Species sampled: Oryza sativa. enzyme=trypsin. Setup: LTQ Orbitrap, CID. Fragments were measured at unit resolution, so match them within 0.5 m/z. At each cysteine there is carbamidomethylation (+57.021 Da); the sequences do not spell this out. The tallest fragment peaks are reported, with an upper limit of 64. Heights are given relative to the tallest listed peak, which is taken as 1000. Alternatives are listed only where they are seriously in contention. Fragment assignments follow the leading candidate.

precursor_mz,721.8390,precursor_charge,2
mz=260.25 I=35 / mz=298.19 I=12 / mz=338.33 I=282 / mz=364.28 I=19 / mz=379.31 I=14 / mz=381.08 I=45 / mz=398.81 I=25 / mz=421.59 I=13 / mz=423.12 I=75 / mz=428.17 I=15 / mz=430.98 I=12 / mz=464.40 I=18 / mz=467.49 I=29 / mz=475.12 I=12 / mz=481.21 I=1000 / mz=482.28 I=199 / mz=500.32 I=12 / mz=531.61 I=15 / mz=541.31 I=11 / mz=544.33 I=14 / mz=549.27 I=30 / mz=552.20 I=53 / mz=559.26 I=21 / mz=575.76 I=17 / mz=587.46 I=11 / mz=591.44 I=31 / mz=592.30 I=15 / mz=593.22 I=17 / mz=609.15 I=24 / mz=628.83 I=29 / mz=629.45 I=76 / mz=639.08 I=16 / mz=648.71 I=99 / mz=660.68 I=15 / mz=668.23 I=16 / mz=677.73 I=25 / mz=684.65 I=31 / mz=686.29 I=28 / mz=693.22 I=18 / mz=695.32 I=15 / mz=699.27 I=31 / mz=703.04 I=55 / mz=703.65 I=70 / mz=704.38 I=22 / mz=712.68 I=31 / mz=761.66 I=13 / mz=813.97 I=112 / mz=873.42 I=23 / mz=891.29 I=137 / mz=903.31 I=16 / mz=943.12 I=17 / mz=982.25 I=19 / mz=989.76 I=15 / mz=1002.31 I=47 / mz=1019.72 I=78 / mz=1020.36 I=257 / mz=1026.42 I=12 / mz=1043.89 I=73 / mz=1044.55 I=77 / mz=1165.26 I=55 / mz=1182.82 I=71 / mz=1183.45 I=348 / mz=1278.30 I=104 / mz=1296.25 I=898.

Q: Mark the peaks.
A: 260.25: y2, 423.12: y3, 552.20: y4, 699.27: y5, 813.97: y6, 1044.55: y8, 629.45: b6, 891.29: b8, 1020.36: b9, 1183.45: b10, 1296.25: b11, 381.08: b4-H2O, 873.42: b8-H2O, 1002.31: b9-H2O, 1278.30: b11-H2O, 712.68: prec-H2O++

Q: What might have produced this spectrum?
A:
* EVGITEDFEYLQ (99%)

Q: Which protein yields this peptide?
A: Meiotic nuclear division protein 1 homolog (Os09g0280600, Q0J2Y5), residues 196 to 207.

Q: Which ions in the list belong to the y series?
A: y2, y3, y4, y5, y6 and y8.

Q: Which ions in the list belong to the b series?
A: b6, b8, b9, b10 and b11.

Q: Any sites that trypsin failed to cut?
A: Missed sites: 0.